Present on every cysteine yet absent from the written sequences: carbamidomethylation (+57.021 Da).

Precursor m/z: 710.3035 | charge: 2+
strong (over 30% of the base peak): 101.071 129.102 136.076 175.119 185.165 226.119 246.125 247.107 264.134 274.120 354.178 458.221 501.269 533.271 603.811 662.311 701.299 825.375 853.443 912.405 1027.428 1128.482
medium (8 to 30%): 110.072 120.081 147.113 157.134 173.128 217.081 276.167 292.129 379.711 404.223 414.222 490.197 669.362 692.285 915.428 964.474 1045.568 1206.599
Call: QYTDSYEEQTR (firm, 99%)
Mods: none
Calculated monoisotopic mass: 1418.5950 Da
Explained intensity: 47%
From protein: HMG (High mobility group) box-containing protein (GL50803_0017626, A8BW36)
Observed mass: 1418.592 Da
Order not shown by the fragments: Q1-Y2
Peak identities: a(1) (101.07); imm Y (136.08); y(1) (175.12); int TD (217.08); a(2) (264.13); b(2)-H2O (274.12); y(2) (276.17); b(2) (292.13); y(3) (404.22); b(4)-H2O (490.20); y(4) (533.27); y(5) (662.31); p-H2O²⁺ (701.30); y(6) (825.38); y(7) (912.41); y(8) (1027.43); y(9) (1128.48)

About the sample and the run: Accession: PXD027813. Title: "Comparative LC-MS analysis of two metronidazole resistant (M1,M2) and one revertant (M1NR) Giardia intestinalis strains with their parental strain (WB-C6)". The sample was prepared from Giardia lamblia ATCC 50803. Proteolysis was carried out with trypsin. Data were collected with HCD fragmentation on Q Exactive Plus.